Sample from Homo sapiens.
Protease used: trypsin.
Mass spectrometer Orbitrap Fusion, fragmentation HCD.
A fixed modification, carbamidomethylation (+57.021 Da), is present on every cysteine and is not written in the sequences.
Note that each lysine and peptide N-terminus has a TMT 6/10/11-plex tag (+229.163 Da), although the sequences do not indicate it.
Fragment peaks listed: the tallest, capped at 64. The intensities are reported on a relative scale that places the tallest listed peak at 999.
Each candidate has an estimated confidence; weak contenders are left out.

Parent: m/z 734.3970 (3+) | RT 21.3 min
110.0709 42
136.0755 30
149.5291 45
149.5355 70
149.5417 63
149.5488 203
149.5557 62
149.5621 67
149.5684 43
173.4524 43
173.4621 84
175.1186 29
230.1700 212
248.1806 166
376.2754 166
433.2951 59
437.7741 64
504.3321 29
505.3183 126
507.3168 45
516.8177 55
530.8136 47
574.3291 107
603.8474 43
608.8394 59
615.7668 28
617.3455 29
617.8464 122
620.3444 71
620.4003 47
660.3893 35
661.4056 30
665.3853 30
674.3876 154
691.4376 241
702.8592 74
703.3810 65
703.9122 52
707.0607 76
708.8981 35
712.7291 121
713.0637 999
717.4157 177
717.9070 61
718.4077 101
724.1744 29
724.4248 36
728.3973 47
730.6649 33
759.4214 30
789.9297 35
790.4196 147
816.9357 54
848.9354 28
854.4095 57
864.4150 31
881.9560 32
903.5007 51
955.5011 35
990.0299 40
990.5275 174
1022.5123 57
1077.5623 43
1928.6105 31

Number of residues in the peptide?
Residues: 13.

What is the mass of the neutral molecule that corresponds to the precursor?
(m/z − 1.00728) × 3 = 2200.169 Da.

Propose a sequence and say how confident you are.
EKASWSSLSM[Oxidation]DEK
Est. probability: 0.99
Also possible: -

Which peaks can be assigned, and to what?
376.28 = y(1)+; 505.32 = y(2)+; 620.34 = y(3)+; 854.41 = y(5)+; 437.77 = b(4)++; 530.81 = b(5)++; 574.33 = b(6)++; 617.85 = b(7)++; 674.39 = b(8)++; 717.91 = b(9)++; 848.94 = b(11)++; 703.38 = y(4)-CH4SO+; 790.42 = y(5)-CH4SO+; 903.50 = y(6)-CH4SO+; 990.53 = y(7)-CH4SO+; 1077.56 = y(8)-CH4SO+; 608.84 = b(7)-H2O++; 665.39 = b(8)-H2O++; 708.90 = b(9)-H2O++; 713.06 = precursor-CH4SO+++; 728.40 = precursor-H2O+++; 230.17 = cleaved tag; 718.41 = b(9)++ M+1

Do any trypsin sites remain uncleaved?
Number missed: 1, directly after K2.